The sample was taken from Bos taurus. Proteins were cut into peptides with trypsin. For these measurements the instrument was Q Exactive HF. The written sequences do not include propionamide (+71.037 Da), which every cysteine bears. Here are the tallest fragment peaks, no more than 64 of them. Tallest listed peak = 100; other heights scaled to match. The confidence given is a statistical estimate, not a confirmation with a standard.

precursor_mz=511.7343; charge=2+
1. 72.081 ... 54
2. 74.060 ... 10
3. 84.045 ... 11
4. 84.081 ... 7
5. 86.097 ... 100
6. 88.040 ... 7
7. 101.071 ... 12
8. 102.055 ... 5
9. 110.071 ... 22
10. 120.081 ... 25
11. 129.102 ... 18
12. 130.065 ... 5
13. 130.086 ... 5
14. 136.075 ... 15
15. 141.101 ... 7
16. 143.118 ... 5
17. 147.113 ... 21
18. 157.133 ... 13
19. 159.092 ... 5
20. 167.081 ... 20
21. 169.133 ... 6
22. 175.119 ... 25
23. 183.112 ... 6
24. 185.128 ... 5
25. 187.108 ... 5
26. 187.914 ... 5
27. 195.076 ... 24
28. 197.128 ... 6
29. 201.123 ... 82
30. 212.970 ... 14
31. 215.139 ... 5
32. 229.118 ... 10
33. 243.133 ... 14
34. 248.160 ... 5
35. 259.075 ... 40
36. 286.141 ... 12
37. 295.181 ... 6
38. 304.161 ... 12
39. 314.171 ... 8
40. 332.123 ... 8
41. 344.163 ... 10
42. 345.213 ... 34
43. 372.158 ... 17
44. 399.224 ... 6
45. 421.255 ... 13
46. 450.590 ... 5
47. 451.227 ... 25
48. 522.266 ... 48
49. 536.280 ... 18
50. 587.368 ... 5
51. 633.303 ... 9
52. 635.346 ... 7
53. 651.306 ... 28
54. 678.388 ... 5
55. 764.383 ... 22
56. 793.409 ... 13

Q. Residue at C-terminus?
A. Arginine [R].

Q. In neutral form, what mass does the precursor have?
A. (m/z − 1.00728) × 2 = 1021.454 Da.

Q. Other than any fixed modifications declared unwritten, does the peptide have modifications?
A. Yes, as follows: cyclisation to pyroglutamate on the N-terminus and oxidation on M2.

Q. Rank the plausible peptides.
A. (-17.03)-QM(+15.99)LEAFER
P(correct): 0.99
Runners-up: nothing close

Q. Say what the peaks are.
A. 84.045 a1+, 86.097 imm L/I, 101.071 imm Q, 102.055 imm E, 120.081 imm F, 175.119 y1+, 195.076 b2-CH4SO+, 215.139 internal-LE-CO, 243.133 internal-LE, 259.075 b2+, 304.161 y2+, 314.171 internal-LEA, 344.163 a3+, 372.158 b3+, 451.227 y3+, 522.266 y4+, 633.303 y5-H2O+, 651.306 y5+, 764.383 y6+

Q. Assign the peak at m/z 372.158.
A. The identity of the m/z 372.158 peak is b3+: the first 3 residues (QML), charge 1+.